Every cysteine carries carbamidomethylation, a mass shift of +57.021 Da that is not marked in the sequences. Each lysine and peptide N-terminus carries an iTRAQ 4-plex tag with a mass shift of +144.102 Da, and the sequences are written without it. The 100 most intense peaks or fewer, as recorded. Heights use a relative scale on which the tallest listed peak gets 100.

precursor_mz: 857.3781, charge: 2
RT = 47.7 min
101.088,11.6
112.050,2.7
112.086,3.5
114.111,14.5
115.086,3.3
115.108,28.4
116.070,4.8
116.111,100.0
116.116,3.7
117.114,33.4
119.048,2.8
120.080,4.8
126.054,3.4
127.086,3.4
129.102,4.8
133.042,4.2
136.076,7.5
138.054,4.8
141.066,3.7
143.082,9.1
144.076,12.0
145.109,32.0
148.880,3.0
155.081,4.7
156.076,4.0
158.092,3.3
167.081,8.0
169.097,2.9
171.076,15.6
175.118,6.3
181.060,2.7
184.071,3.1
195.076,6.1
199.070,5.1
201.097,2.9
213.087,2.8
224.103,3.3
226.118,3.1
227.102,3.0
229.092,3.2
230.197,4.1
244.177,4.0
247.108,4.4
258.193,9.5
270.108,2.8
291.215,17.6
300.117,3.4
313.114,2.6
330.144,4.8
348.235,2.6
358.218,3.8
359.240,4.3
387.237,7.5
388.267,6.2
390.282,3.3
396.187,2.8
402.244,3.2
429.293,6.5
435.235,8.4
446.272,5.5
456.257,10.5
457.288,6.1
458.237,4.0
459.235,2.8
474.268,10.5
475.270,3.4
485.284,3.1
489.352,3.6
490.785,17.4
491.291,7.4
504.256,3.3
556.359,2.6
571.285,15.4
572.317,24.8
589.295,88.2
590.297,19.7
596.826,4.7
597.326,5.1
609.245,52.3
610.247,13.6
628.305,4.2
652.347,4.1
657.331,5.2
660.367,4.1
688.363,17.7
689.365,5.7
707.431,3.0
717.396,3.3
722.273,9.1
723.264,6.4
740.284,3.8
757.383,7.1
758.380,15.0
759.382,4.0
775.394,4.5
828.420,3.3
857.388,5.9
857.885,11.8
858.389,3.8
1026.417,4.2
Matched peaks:
116.111 → tag reporter
589.295 → b4
609.245 → y4
117.114 → tag reporter
145.109 → cleaved tag
115.108 → tag reporter
590.297 → b4 13C
688.363 → b5
571.285 → b4-H2O
114.111 → tag reporter
610.247 → y4 13C
857.885 → precursor++ 13C
456.257 → b3-H2O
474.268 → b3
258.193 → b1
722.273 → y5-H2O
136.076 → Y immonium
387.237 → b2
757.383 → b6-H2O
723.264 → y5-NH3
175.118 → y1
857.388 → precursor++
689.365 → b5 13C
446.272 → a3
775.394 → b6
359.240 → a2
133.042 → C(cam) immonium
1026.417 → y8
230.197 → a1
660.367 → a5
858.389 → precursor++ 13C2
740.284 → y5
116.116 → tag reporter
112.086 → R-NH3 immonium
475.270 → b3 13C
158.092 → y1-NH3
828.420 → b7-H2O
Proposed peptide: LESDVSAQME[Dehydrated]YCR
Reliability: 85%
Other possibilities: none close
Bonds covered: 9 of 12
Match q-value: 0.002
Protein's organism: Homo sapiens
Neutral mass: 1712.742 Da

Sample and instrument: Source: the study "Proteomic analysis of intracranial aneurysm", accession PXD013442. Species sampled: Homo sapiens. Experimental condition: material: brain vessel tissue; groups in itraq mix: control and three intracranial aneurysm subgroups (pooled). Digestion was done with trypsin. These are HCD spectra acquired on LTQ Orbitrap.